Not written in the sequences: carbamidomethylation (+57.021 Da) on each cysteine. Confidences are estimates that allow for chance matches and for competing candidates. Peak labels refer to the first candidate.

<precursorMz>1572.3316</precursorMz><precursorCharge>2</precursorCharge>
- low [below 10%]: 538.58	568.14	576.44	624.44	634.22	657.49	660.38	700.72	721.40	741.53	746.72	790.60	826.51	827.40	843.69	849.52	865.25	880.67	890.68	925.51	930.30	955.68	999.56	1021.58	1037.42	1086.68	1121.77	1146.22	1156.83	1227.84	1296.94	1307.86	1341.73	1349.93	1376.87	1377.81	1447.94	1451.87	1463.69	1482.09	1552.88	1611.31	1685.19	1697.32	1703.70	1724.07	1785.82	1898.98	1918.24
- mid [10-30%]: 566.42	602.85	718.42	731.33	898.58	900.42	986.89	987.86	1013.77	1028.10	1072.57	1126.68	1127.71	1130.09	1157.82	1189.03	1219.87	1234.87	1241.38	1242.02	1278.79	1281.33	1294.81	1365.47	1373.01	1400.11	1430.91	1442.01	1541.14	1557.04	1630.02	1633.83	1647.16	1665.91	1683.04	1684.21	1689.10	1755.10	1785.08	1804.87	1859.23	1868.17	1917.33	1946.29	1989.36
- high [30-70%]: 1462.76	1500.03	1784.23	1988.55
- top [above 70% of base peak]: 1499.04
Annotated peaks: 657.49 (y6), 898.58 (y8 +LQ), 1013.77 (y9 +D), 1126.68 (y10 +I), 1242.02 (y11 +D), 1442.01 (y13 +TV), 1499.04 (y14 +G), 1683.04 (y16 +LA), 1917.33 (y18 +YA), 1156.83 (b11), 1227.84 (b12 +A), 880.67 (y8-18), 1482.09 (y14-17), 1552.88 (y15-17), 700.72 (b7-17), 1373.01 (b13-18), 1557.04 (b15-18), 1127.71 (y10+i), 1500.03 (y14+i), 1684.21 (y16+i), 1918.24 (y18+i)
Possible identities:
1. ANYLASPQLVVAYALAGTVDIDLQNEPIGK [0.90]
Theoretical neutral mass: 3142.6550 Da
From protein: Aconitate hydratase A (acnA, P63433)
Residues: 554-583
Protein's organism: Staphylococcus aureus
Measured neutral mass: 3142.649 Da

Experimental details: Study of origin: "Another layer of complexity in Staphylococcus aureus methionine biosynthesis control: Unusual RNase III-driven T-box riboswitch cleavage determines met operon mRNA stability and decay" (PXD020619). The analysed material came from Staphylococcus aureus subsp. aureus str. Newman. Sample conditions: strain: Newman; material: cells; medium: chemically defined medium without methionine; treatment: methionine addition after methionine deprivation; dose: 10 mM methionine. The digestion used trypsin. Fragment masses are of low resolution, good to about 0.5 m/z.